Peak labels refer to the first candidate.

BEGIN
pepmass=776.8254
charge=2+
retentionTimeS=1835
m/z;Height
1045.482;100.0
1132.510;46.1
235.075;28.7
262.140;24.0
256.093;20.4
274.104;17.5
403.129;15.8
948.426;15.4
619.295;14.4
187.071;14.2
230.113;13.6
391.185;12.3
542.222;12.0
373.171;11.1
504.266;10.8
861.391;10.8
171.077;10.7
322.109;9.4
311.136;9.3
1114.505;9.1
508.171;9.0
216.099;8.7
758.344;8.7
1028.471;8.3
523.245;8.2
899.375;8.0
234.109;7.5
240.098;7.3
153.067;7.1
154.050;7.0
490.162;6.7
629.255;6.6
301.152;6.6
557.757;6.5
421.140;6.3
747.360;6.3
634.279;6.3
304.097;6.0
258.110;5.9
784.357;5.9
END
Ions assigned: 187.071 = b2, 235.075 = int SM(+15.99), 256.093 = b3-H2O, 262.140 = y2, 274.104 = b3, 304.097 = int SM(+15.99)S-H2O, 322.109 = int SM(+15.99)S, 373.171 = y3-H2O, 391.185 = y3, 403.129 = b4-H2O, 421.140 = b4, 490.162 = b5-H2O, 504.266 = y4, 508.171 = b5, 523.245 = y9++, 542.222 = int PSNQD, 557.757 = y10-H2O++, 619.295 = y5, 747.360 = y6, 861.391 = y7, 948.426 = y8, 1045.482 = y9, 1114.505 = y10-H2O, 1132.510 = y10
Top hit: ADSM(+15.99)SPSNQDLEDK
ID confidence: 0.99
Mods: oxidation on M4; Calculated monoisotopic mass: 1551.6359 Da; Error: +0.2 ppm; Explained intensity: 77%; Bonds covered: 11 of 13; Residues whose order the peaks leave open: A1-D2, D13-K14

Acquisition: Sample organism: Bombyx mori. The sample: material: whole animal; time: egg, freshly laid (white); stage: egg. The enzyme used for digestion was trypsin. Precursors were fragmented using HCD; instrument: Orbitrap Exploris 480.